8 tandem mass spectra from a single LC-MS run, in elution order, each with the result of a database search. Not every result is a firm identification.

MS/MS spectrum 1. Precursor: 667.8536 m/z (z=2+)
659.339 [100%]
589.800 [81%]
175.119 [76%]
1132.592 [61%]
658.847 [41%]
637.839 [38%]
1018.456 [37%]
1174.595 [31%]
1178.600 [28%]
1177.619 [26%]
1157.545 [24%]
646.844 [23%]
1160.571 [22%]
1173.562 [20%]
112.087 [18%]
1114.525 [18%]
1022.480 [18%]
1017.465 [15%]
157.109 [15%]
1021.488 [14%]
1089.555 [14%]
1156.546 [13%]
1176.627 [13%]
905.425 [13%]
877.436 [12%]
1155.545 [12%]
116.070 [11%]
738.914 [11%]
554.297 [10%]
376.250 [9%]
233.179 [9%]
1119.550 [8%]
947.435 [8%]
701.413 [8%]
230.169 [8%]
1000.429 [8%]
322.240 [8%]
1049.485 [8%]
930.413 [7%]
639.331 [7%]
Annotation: no ion series assigned
Putative IDs: none found

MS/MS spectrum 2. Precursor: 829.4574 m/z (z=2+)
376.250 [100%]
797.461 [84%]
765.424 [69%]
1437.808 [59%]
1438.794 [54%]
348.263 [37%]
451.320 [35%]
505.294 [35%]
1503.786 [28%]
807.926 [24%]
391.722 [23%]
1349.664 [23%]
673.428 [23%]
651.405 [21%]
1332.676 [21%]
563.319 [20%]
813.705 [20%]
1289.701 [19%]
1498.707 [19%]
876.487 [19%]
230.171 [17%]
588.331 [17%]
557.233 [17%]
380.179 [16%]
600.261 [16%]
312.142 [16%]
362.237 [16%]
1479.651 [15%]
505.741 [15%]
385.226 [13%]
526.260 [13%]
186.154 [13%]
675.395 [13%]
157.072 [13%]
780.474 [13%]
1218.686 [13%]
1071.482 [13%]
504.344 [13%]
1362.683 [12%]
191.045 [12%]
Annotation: b1 376.250, parent-CH4SO++ 797.461, b4 765.424, a1 348.263, y1 451.320, b2 505.294, y3 651.405, y5-NH3 876.487, b3-CH4SO 588.331, y2-H2O 504.344
Putative IDs:
1. [TMTpro]-AEM[Oxidation]LQNEAK[TMTpro] (0.50)

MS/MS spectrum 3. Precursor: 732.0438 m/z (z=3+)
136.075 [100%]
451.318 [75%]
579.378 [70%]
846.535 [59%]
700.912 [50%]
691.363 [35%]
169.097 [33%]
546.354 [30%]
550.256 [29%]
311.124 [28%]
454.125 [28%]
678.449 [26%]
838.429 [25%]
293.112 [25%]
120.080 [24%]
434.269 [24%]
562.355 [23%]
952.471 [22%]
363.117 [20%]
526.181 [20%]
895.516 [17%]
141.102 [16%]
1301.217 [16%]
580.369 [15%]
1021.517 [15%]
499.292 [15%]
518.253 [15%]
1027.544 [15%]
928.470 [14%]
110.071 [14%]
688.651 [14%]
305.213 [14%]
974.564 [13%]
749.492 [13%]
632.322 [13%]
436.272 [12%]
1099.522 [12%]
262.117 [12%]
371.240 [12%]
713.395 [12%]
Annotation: y1 451.318, b3 691.363, b4 838.429, imm. F 120.080, y2-H2O 562.355, b5 952.471, y5 895.516, y2 580.369, b6 1099.522
Putative IDs:
1. [TMTpro]-EEQFNM[Oxidation]LSSDLEK[TMTpro] (0.90)
Monoisotopic mass: 2193.1120 Da

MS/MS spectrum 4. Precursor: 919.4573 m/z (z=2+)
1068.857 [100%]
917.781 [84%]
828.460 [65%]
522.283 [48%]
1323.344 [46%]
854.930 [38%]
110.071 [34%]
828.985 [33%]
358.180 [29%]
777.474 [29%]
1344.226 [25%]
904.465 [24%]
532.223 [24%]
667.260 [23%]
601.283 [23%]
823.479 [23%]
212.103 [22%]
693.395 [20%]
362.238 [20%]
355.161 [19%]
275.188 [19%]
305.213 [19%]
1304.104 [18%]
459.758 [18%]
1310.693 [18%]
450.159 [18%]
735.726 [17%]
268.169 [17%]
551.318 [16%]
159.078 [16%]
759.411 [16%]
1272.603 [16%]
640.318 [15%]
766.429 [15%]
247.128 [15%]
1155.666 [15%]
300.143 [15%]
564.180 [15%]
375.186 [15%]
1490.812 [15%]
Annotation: no ion series assigned
Putative IDs: unassigned

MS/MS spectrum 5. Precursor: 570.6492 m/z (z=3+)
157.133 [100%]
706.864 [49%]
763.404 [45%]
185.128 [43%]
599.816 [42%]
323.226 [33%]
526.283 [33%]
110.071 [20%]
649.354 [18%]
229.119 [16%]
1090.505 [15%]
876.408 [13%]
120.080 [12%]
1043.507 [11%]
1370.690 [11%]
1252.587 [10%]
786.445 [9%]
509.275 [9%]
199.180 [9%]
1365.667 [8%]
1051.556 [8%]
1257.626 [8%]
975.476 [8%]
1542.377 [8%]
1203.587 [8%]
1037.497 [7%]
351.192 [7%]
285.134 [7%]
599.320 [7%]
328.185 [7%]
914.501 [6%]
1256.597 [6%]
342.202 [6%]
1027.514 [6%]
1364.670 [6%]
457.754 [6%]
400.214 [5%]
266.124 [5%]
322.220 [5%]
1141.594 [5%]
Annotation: no ion series assigned
Putative IDs: none found

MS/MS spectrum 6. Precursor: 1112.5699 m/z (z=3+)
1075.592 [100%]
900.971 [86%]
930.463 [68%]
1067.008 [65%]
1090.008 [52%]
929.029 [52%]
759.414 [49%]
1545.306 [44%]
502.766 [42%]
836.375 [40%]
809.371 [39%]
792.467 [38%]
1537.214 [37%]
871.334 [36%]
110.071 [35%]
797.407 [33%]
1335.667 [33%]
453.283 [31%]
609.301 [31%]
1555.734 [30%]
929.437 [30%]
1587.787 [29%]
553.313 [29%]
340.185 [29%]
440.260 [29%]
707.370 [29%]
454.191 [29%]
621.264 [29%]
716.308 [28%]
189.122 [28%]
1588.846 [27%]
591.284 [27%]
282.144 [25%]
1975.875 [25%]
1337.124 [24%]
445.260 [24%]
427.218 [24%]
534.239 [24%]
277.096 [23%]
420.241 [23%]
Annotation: no ion series assigned
Putative IDs: unidentified

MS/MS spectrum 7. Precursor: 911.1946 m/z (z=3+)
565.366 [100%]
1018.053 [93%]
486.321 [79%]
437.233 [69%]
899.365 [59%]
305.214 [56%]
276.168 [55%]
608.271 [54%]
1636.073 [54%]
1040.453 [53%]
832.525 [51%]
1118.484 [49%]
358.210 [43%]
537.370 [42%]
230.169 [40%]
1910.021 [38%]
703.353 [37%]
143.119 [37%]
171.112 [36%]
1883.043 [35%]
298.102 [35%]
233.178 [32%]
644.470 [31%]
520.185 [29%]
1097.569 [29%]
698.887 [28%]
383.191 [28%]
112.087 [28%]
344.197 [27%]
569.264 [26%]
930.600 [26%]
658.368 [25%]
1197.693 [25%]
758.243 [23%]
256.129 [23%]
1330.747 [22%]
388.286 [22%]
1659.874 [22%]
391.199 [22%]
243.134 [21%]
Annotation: b2 565.366, intact tag 305.214, y2 276.168, b5 832.525, int. PFL 358.210, a2 537.370, y13-NH3 1883.043, y9++ 698.887, imm. R-NH3 112.087, int. FPV 344.197, y3 391.199
Putative IDs:
1. [TMTpro]-LFPVAYNLIK[TMTpro]PFLSEDTR (0.70)

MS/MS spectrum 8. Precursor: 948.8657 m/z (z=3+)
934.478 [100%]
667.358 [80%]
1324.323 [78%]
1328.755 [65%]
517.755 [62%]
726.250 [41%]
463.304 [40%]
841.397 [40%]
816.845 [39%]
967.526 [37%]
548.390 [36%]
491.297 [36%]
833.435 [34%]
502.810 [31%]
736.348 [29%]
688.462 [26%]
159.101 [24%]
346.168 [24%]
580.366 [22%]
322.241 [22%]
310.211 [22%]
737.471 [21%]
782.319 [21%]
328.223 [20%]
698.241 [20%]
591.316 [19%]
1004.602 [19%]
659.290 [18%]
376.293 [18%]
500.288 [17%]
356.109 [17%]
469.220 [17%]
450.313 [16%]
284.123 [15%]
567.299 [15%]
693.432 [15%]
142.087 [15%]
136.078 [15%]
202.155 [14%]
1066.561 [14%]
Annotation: no ion series assigned
Putative IDs: not identified

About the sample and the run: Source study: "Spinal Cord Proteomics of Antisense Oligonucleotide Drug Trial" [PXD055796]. Species: Homo sapiens. The sample: run type: fraction series; material: spinal cord tissue; extract: high-pH reversed-phase peptide fraction; fraction: 62. Protein digestion was performed with trypsin. Instrument: Orbitrap Astral, HCD.